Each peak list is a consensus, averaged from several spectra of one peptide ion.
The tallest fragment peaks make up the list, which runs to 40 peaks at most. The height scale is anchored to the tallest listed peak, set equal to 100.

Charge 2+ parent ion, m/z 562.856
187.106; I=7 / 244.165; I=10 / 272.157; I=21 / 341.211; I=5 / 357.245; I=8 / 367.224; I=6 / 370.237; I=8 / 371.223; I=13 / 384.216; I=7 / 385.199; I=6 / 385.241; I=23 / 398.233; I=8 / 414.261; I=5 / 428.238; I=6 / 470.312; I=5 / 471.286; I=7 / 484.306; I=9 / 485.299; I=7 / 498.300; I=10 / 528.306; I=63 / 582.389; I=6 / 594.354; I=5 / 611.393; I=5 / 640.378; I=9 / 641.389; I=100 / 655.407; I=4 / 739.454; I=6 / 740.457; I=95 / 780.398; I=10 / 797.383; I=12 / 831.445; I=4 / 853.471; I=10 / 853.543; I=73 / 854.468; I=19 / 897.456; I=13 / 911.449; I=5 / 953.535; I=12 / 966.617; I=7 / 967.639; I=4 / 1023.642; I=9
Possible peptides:
  TGIIVLGGGLPK - 0.99
PTMs: none; Theoretical neutral mass: 1123.6965 Da; Intensity explained: 68%; Stretches of unproven order: P11-K12
Labelled peaks:
y2	244.17
b3	272.16
y3	357.25
b4-H2O	367.22
b4	385.24
y4	414.26
y5	471.29
b5	484.31
y6	528.31
y7	641.39
y8	740.46
y9	853.54
y10	966.62
y11	1023.64

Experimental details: Species: Zea mays. Frag. method: CID.